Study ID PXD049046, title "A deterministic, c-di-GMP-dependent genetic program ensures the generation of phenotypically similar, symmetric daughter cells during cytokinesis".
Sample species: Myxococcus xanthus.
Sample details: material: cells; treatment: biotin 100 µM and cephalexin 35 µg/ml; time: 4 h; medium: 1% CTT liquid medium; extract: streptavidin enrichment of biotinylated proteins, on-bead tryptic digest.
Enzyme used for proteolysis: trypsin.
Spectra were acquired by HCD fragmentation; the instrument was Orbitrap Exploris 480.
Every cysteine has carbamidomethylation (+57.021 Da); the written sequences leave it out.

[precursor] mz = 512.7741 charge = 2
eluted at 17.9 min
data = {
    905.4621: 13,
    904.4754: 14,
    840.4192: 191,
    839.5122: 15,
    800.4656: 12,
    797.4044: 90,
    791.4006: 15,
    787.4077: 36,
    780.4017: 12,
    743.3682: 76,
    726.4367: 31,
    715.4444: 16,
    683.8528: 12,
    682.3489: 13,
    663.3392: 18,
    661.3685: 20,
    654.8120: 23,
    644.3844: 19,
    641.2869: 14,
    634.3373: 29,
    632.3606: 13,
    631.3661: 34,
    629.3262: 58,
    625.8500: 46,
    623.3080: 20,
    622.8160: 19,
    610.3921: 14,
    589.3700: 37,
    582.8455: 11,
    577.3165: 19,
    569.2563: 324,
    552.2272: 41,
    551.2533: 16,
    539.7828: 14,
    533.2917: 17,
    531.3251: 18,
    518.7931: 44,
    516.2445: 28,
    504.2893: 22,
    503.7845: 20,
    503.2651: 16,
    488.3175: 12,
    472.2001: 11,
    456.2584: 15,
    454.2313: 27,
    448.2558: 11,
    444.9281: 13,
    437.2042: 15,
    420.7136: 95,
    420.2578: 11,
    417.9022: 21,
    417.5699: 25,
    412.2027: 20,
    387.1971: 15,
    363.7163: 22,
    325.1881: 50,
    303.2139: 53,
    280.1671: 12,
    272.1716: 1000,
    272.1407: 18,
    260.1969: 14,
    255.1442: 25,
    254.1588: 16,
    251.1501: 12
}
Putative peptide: ALPNLEDPR 99%
Calculated mass: 1023.5349 Da
Error: -1.2 ppm
Bonds covered: 6 of 8
Source protein: DUF2169 domain-containing protein (MXAN_2096, Q1DAJ9)
Residues: 180-188
Taxon: Myxococcus xanthus
Peak identities: 272.1716: y2, 569.2563: internal PNLED, 840.4192: y7, 420.7136: y7 2+, 743.3682: y6, 629.3262: y5, 325.1881: internal LPN, 516.2445: y4, 454.2313: internal PNLE, 255.1442: y2-NH3, 412.2027: y7-NH3 2+, 254.1588: y2-H2O, 387.1971: y3, 472.2001: internal NLED